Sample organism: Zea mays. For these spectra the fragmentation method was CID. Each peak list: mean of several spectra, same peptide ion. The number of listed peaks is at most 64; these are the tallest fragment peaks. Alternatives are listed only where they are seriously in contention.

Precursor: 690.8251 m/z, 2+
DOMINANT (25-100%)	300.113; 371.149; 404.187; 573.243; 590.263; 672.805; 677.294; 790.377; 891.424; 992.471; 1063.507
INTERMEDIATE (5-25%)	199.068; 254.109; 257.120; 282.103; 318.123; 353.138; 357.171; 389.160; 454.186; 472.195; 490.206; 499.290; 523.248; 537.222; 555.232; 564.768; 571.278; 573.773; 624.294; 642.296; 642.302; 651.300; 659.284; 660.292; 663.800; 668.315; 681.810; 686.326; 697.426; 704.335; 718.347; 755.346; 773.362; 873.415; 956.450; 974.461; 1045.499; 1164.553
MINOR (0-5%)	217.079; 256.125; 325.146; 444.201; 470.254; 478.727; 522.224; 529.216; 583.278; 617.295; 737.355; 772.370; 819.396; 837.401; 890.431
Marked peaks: y2 = 257.120, y3 = 404.187, y4 = 590.263, y5 = 677.294, y6 = 790.377, y7 = 891.424, y8 = 992.471, y9 = 1063.507, y10 = 1164.553, b2 = 217.079, b3 = 318.123, b4 = 389.160, b5 = 490.206, b7 = 704.335, y5-H2O = 659.284, y6-H2O = 772.370, y7-H2O = 873.415, y8-H2O = 974.461, y9-H2O = 1045.499, y9-H2O(2+) = 523.248, y10-H2O(2+) = 573.773, y11-H2O(2+) = 624.294, b2-H2O = 199.068, b3-H2O = 300.113, b4-H2O = 371.149, b5-H2O = 472.195, b6-H2O = 573.243, b7-H2O = 686.326, b8-H2O = 773.362, parent-H2O(2+) = 681.810, int SWFT = 522.224
Call: DTTATTLSWFTH
Reliability: 0.99
Modified residues: none | Molecular formula: C62H89N15O21 | Share of listed intensity explained: 77%